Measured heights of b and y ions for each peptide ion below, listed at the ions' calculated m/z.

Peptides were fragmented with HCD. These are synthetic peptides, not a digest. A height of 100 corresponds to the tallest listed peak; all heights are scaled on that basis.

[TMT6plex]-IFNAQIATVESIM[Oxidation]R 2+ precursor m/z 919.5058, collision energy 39
175.119 41 y1
322.154 2 y2
343.254 100 b1
435.238 2 y3
490.323 39 b2
522.270 5 y4
604.366 44 b3
675.403 32 b4
803.461 64 b5
916.545 24 b6
922.466 2 y8
987.582 18 b7
1088.630 12 b8
1187.699 4 b9
1316.741 3 b10
1403.773 2 b11

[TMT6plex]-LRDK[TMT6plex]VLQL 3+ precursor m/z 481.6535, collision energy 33
132.102 67 y1
260.160 67 y2
307.695 100 b3²⁺
535.858 33 b5²⁺
592.400 100 b6²⁺
656.429 67 b7²⁺

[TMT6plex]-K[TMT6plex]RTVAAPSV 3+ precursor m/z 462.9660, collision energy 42
118.086 21 y1
205.118 11 y2
294.218 2 b1²⁺
302.171 11 y3
372.268 8 b2²⁺
422.792 8 b3²⁺
472.326 37 b4²⁺
507.845 100 b5²⁺
543.363 44 b6²⁺
591.890 6 b7²⁺
635.406 2 b8²⁺
1085.719 5 b6

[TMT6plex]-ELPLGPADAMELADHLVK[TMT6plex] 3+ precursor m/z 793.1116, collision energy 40
359.213 56 b1
363.247 11 y4²⁺
376.276 100 y1
472.297 67 b2
475.344 85 y2
569.350 23 b3
588.428 44 y3
642.863 5 y9²⁺
682.434 65 b4
725.487 33 y4
739.455 74 b5
840.514 13 y5
907.545 6 b7
911.551 13 y6
1022.572 22 b8
1024.635 10 y7
1093.609 16 b9
1284.718 5 y9
1353.692 11 b11

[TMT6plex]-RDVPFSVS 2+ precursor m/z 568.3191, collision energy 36
106.050 4 y1
205.118 11 y2
349.213 35 b4²⁺
386.271 7 b1
422.748 52 b5²⁺
466.264 100 b6²⁺
501.298 37 b2
515.798 15 b7²⁺
536.271 6 y5
600.367 19 b3
635.340 3 y6
697.419 5 b4
844.488 20 b5
931.520 51 b6

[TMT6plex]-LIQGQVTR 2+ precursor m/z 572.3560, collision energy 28
175.119 100 y1
276.167 10 y2
343.254 96 b1
375.235 5 y3
456.338 49 b2
503.294 2 y4
560.315 14 y5
584.397 20 b3
641.418 5 b4
688.374 21 y6
769.477 23 b5
801.458 33 y7
868.545 19 b6
969.593 17 b7